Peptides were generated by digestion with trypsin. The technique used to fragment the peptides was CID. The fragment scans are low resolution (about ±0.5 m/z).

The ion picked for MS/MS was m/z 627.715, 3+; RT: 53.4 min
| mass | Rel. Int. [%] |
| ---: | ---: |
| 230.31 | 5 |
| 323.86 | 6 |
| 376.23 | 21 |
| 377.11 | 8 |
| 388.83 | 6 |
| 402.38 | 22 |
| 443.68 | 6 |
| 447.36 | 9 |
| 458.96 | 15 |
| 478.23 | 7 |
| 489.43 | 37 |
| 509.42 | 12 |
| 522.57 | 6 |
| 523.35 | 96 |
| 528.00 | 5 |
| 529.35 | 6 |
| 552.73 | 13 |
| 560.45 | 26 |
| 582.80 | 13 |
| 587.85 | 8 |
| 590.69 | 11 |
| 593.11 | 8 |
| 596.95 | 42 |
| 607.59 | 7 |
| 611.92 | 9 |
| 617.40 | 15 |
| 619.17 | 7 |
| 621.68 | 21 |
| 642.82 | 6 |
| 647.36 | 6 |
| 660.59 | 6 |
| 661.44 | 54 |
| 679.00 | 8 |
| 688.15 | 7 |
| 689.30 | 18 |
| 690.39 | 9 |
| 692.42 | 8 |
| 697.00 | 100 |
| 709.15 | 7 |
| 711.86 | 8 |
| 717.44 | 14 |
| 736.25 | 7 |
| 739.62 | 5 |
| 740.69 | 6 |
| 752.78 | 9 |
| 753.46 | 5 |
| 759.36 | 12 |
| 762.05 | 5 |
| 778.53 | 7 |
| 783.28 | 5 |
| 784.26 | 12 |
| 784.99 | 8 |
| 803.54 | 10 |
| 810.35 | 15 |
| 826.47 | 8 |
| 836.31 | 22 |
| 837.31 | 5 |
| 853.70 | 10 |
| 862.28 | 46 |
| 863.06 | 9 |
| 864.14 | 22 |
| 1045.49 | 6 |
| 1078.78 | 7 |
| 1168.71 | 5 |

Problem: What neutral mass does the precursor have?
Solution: That works out to 1880.123 Da: (m/z − 1.00728) × 3.

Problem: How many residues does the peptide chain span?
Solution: 10 amino acid residues.

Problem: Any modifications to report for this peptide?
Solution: Yes (a TMT 6/10/11-plex tag on the N-terminus, a TMT 6/10/11-plex tag on K1 and a TMT 6/10/11-plex tag on K10).

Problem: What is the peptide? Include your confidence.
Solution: [+229.1629]-K[+229.1629]SELEFEALK[+229.1629] (prob. 99%)

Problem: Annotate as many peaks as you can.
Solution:
- y1+, 376.23
- b3++, 402.38
- b4++, 458.96
- y2+, 489.43
- b5++, 523.35
- y3+, 560.45
- b6-H2O++, 587.85
- b6++, 596.95
- precursor-H2O+++, 621.68
- b7++, 661.44
- y4+, 689.30
- y4+ isotope, 690.39
- b8++, 697.00
- b9++, 753.46
- b3+, 803.54
- y5+, 836.31
- y5+ isotope, 837.31
- b5+, 1045.49
- y7+, 1078.78

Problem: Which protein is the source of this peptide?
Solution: WD repeat-containing protein 44 (Wdr44, Q6NVE8, Mus musculus), residues 263 to 272.

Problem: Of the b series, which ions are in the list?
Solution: b3, b4, b5, b6, b7, b8 and b9.

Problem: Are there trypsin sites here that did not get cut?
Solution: Missed cleavage count: 1; located after K1.

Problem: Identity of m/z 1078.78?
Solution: m/z 1078.78 represents y7+, namely the last 7 residues (LEFEALK), charge 1+.